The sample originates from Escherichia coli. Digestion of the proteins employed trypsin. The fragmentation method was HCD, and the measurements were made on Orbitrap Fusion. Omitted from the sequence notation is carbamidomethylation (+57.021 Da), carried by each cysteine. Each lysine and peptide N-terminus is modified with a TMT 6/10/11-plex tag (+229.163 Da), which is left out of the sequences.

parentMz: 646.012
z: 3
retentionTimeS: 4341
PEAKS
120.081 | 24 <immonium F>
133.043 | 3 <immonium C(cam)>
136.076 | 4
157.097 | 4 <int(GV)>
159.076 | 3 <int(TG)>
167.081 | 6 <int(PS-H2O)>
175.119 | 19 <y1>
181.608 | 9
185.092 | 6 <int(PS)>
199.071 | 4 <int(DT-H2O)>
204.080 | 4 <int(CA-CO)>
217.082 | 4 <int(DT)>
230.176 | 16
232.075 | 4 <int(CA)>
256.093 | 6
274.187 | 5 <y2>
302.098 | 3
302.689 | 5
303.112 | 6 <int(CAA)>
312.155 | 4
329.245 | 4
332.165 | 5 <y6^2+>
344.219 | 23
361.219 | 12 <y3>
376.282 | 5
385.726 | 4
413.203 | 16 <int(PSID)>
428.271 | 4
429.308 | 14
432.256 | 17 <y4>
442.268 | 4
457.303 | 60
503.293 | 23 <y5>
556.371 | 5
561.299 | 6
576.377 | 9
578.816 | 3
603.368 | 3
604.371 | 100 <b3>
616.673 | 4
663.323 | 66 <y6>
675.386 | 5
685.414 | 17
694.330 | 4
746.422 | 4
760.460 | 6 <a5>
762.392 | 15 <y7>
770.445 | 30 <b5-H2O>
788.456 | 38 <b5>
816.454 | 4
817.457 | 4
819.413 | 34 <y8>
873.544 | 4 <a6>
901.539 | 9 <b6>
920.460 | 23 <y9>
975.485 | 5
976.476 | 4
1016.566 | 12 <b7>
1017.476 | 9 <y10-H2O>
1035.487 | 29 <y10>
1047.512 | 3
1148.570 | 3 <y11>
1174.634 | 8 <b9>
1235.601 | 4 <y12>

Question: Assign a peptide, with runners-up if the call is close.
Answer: NIFPSIDTGVCAASVR (very high)

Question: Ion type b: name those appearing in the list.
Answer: b3, b5, b6, b7 and b9.